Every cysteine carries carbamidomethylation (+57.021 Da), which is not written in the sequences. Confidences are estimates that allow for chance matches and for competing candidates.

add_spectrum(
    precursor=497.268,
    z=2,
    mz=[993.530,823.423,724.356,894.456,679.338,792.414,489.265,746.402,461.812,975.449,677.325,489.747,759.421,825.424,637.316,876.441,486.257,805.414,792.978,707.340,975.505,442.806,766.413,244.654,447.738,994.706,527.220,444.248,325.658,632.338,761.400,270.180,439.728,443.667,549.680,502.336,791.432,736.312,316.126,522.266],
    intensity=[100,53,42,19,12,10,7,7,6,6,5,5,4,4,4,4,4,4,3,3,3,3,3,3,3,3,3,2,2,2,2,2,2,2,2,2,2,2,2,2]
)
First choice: VAVSEM[Oxidation]K[hydroxyisobutyryl]K 0.75; alternatively VAVSEM[Oxidation]KK[hydroxyisobutyryl] 0.15
Protein match: Cytoplasmic aconitate hydratase (Aco1, P28271); Organism: Mus musculus
Ion assignments for the first candidate:
m/z 270.180: b3
m/z 447.738: y7^2
m/z 486.257: b5
m/z 637.316: y4
m/z 707.340: y5-NH3
m/z 724.356: y5
m/z 759.421: y6-CH4SO
m/z 805.414: y6-H2O
m/z 823.423: y6
m/z 876.441: y7-H2O
m/z 894.456: y7
m/z 993.530: prec

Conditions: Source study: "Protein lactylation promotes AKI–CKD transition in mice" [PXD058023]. Taxonomy: Mus musculus. The study asks whether protein lactylation drives the transition from acute kidney injury to chronic kidney disease in mice. Severe and moderate ischemic AKI models (35 or 25 min bilateral renal ischemia) were compared, and the lactylome of kidney tissue was profiled over time after injury. Sample details: material: kidney. Proteins were digested with trypsin. Spectrometer: timsTOF Pro. Note that fragments of known charge are reported as if singly charged.